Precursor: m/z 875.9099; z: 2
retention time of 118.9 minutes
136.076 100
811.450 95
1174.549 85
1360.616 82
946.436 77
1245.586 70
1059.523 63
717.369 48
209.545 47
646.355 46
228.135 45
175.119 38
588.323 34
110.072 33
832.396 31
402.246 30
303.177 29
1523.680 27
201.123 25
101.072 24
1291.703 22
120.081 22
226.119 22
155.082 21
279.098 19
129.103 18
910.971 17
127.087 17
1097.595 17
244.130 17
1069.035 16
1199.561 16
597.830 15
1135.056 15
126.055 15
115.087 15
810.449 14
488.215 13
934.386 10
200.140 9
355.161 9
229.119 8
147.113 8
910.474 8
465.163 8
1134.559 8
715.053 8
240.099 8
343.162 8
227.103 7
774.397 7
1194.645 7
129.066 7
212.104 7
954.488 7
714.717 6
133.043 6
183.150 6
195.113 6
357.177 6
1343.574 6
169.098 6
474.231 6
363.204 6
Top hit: GGIYN[+0.9840]ADLNDEWVQR, confident
Calculated mass: 1749.7958 Da | Mass error: +5.4 ppm | Matched intensity: 57% | Bonds covered: 12 of 14 | From protein: Cystatin-SN (CST1, P01037) | Taxon: Homo sapiens | Observed mass: 1749.805 Da | Order taken from the database: G1-I3
Explained peaks:
m/z 175.119: y1 +R
m/z 303.177: y2 +Q
m/z 402.246: y3 +V
m/z 588.323: y4 +W
m/z 717.369: y5 +E
m/z 832.396: y6 +D
m/z 946.436: y7 +N
m/z 1059.523: y8 +L
m/z 1174.549: y9 +D
m/z 1245.586: y10 +A
m/z 1360.616: y11 +N[+0.9840]
m/z 1523.680: y12 +Y
m/z 228.135: b3 +GGI
m/z 488.215: b5-H2O
m/z 200.140: a3
m/z 201.123: internal DL-CO
m/z 229.119: internal DL
m/z 279.098: internal YN[+0.9840]
m/z 343.162: internal DLN
m/z 465.163: internal YN[+0.9840]AD
m/z 101.072: imm Q
m/z 136.076: imm Y

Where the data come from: The biological material was derived from Homo sapiens. Experimental condition: material: stimulated saliva; extract: LysC and trypsin digest; method: nano-LC C18 reversed phase, Q Exactive HF, top12 DDA HCD. The data were collected using HCD fragmentation.